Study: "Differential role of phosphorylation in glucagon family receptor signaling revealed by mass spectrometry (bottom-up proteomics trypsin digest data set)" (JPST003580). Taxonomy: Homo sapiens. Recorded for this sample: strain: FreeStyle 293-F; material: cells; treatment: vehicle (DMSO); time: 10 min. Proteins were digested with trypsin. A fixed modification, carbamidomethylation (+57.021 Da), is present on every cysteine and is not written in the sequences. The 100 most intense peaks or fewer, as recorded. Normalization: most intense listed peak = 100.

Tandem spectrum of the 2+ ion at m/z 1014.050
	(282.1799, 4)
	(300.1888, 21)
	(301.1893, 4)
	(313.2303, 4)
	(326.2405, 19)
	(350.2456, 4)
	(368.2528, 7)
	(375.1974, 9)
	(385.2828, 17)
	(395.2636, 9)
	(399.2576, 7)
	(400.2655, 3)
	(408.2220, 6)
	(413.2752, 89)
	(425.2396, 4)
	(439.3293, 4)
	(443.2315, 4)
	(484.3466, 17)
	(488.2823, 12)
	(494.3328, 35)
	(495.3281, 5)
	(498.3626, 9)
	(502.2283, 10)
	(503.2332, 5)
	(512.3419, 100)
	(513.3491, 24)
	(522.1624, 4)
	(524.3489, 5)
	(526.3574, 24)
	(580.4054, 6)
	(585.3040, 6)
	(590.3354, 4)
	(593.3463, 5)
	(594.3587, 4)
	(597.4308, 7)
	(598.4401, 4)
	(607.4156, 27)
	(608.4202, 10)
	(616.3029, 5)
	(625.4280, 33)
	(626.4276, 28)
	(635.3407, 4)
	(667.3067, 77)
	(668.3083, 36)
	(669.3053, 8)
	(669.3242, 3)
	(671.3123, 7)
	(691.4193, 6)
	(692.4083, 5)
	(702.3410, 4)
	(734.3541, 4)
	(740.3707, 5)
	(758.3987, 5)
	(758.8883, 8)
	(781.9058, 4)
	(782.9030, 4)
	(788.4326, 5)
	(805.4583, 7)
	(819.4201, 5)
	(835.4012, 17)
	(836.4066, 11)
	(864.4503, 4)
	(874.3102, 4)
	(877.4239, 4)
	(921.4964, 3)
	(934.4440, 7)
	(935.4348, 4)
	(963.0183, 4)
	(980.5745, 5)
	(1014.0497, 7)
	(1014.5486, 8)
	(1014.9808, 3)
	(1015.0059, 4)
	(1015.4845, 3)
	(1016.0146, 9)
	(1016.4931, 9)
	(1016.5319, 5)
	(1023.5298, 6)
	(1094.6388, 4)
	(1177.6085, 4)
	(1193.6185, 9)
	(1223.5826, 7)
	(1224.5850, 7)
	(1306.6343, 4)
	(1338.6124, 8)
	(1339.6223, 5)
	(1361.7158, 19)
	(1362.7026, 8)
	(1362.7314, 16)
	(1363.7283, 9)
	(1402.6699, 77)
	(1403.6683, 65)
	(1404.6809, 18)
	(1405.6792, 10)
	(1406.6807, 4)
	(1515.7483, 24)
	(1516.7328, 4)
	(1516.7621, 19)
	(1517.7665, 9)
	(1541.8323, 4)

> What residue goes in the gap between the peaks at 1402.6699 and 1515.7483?
Delta = 113.0784; match: leucine or isoleucine (L/I) (residue mass 113.0841).

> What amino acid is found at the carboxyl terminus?
It is lysine (K).

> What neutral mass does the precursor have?
M = (m/z − 1.00728) × 2 = 2026.085 Da.

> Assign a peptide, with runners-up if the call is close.
SVLLVLPEELDTETINNK
Chance of being right: 99%

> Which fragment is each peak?
m/z 512.3419: b5
m/z 413.2752: b4
m/z 1402.6699: y12
m/z 1403.6683: y12 M+1
m/z 494.3328: b5-18
m/z 625.4280: b6
m/z 626.4276: b6 M+1
m/z 607.4156: b6-18
m/z 1515.7483: y13
m/z 513.3491: b5 M+1
m/z 300.1888: b3
m/z 1516.7621: y13 M+1
m/z 326.2405: VLL internal
m/z 1404.6809: y12 M+2
m/z 385.2828: a4
m/z 484.3466: a5
m/z 488.2823: y4
m/z 608.4202: b6-18 M+1
m/z 1405.6792: y12 M+3
m/z 1517.7665: y13 M+2
m/z 375.1974: y3
m/z 395.2636: b4-18
m/z 1014.5486: prec^2 M+1
m/z 934.4440: y8
m/z 597.4308: a6
m/z 1014.0497: prec^2
m/z 819.4201: y7
m/z 980.5745: b9
m/z 301.1893: b3 M+1
m/z 439.3293: LLVL internal
m/z 282.1799: b3-18
m/z 864.4503: y15^2

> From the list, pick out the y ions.
y3, y4, y7, y8, y12, y13 and y15.

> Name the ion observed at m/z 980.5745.
m/z 980.5745 is assigned as b9, that is, the first 9 residues (SVLLVLPEE), charge 1+.

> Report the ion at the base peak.
The peak at m/z 512.3419 is assigned to b5, which represents the first 5 residues (SVLLV), charge 1+.

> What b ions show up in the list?
b3, b4, b5, b6 and b9.